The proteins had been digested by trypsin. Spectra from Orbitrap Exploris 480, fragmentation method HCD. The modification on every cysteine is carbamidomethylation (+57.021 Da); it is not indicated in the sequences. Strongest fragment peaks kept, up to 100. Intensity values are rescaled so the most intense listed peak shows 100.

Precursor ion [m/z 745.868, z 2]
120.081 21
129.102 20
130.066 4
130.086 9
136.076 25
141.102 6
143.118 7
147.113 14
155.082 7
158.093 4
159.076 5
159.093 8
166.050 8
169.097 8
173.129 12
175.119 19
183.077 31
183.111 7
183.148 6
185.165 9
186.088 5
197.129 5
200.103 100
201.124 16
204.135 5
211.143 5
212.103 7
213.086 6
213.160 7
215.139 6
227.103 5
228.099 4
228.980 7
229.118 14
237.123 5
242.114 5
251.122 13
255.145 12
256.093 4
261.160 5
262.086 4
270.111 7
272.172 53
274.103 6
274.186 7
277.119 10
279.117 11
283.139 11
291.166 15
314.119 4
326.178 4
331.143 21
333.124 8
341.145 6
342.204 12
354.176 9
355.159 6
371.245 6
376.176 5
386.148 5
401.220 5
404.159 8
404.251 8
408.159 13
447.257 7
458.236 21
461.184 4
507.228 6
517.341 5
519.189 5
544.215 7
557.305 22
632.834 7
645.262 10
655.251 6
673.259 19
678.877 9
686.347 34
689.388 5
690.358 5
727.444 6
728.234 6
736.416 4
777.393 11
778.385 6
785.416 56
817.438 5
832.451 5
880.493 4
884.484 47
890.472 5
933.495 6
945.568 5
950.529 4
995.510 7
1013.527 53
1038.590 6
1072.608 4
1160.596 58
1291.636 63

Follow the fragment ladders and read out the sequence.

The 2+ precursor ion, m/z 745.868, has neutral mass 1489.721 Da.

The y series is read from the C-terminus and starts from water plus a proton (19.018):
y1 175.119: +156.101 = R
y2 272.172: +97.053 = P
y? 458.236: +186.064 = a mass that would fit W, or A + D, or E + G
y? 557.305: +99.069 = V
y? 686.347: +129.042 = E
y? 785.416: +99.069 = V
y? 884.484: +99.068 = V
y? 1013.527: +129.043 = E
y? 1160.596: +147.069 = F
y? 1291.636: +131.040 = M
The whole peptide (MH+) lies 199.09 above the last y ion, matching a mass that would fit A + Q

With a proton (1.007) as the starting point, the b ladder from the N-terminus reads:
b2 200.103: +199.096 = a mass that would fit A + Q
b3 331.143: +131.040 = M

That gives <gap 199.096>MFEVVEV<gap 186.064>PR; these steps do not settle the rest.

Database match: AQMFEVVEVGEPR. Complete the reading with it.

199.096: AQ, 199.096 by calculation
186.064: GE, 186.064 by calculation
Peptide mass: 1489.724 Da (calculated).

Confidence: very strong
Annotation:
- b2, 200.103
- y11, 1291.636
- y10, 1160.596
- y7, 785.416
- y2, 272.172
- y9, 1013.527
- y8, 884.484
- y6, 686.347
- b2-17, 183.077
- y5, 557.305
- Imm-F, 120.081
- y4, 458.236
- b3, 331.143
- y1, 175.119
- EV-28 internal, 201.124
- EV internal, 229.118
- MFE internal, 408.159
- MF-28 internal, 251.122
- y2-17, 255.145
- MF internal, 279.117
- FE internal, 277.119
- y9-18, 995.510
- MFEV internal, 507.228
- EP internal, 227.103
- b3-17, 314.119
- b4-17, 461.184
- y1-17, 158.093